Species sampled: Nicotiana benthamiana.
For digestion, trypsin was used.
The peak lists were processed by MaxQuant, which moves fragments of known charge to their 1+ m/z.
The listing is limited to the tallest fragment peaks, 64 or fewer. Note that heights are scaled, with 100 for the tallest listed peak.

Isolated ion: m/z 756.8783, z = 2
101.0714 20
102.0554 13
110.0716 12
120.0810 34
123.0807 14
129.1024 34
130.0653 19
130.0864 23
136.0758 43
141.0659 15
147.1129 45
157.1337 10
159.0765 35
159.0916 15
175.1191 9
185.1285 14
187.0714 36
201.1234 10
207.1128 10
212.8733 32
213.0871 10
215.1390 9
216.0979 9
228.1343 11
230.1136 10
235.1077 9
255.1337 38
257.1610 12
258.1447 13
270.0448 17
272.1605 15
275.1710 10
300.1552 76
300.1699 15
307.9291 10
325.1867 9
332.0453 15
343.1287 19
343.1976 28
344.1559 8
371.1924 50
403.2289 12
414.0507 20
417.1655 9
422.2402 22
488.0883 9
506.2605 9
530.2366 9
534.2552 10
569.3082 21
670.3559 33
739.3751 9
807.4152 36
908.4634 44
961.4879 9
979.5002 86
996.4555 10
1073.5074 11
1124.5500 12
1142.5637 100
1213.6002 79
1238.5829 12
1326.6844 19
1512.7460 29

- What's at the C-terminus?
  Lysine, i.e. K.

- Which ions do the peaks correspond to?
  147.1129 y1; 275.1710 y2; 422.2402 y3; 569.3082 y4; 670.3559 y5; 807.4152 y6; 908.4634 y7; 979.5002 y8; 1142.5637 y9; 1213.6002 y10; 1326.6844 y11; 187.0714 b2; 300.1552 b3; 371.1924 b4; 534.2552 b5; 1238.5829 b11; 129.1024 y1-H2O; 130.0864 y1-NH3; 257.1610 y2-H2O; 258.1447 y2-NH3; 961.4879 y8-H2O; 1124.5500 y9-H2O; 1073.5074 b10-H2O; 159.0765 a2; 272.1605 a3; 343.1976 a4; 506.2605 a5; 1512.7460 precursor; 157.1337 int(AL-CO); 185.1285 int(AL); 207.1128 int(AY-CO); 235.1077 int(AY); 101.0714 Imm-Q; 110.0716 Imm-H; 120.0810 Imm-F; 136.0758 Imm-Y

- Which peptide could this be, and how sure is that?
  1) N(deam)ALAYATHTFFQK | high, 95%

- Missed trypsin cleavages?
  Missed cleavages: none.

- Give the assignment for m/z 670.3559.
  Peak m/z 670.3559 -> y5: the last 5 residues (TFFQK), charge 1+.

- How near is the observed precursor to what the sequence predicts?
  Calculation gives m/z 756.8777, hence an error of +0.8 ppm.

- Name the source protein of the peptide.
  asparagine--tRNA ligase (LOC104216951, A0A1U7VGB4, Nicotiana sylvestris), residues 169 to 181 (other genes whose proteins hold it: 5).